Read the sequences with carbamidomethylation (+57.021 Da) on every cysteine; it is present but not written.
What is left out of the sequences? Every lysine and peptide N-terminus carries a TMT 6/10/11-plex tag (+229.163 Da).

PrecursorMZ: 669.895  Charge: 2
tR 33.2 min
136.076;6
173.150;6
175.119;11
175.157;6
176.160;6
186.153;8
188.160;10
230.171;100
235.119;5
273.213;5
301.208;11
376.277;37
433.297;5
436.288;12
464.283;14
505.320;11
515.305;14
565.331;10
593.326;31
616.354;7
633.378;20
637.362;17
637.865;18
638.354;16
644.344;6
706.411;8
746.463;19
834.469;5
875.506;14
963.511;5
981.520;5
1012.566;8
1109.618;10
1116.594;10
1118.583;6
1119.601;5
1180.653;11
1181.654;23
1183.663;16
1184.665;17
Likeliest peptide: PHEIQEK, very strong, 99%
Mods: only the fixed ones; Elemental formula: C54[13C]8H101N13[15N]2O17; Calculated mass: 1337.7709 Da; Explained intensity: 54%; Cleavages seen: 6 of 6; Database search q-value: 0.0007; Species: Mus musculus; Residues whose order the peaks leave open: none
Peak assignments:
mz,ion
376.277,y1
505.320,y2
633.378,y3
746.463,y4
875.506,y5
1012.566,y6
464.283,b2
593.326,b3
706.411,b4
834.469,b5
963.511,b6
616.354,y3-17
436.288,a2
565.331,a3
230.171,cleaved tag

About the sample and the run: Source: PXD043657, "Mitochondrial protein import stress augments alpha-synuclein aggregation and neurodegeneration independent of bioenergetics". Species of origin: Mus musculus. Experimental condition: material: spinal cord, Triton X-100 insoluble fraction; extract: 0.5% Triton X-100 insoluble fraction. For digestion, trypsin was used. What were the spectra measured on? Orbitrap Fusion Lumos.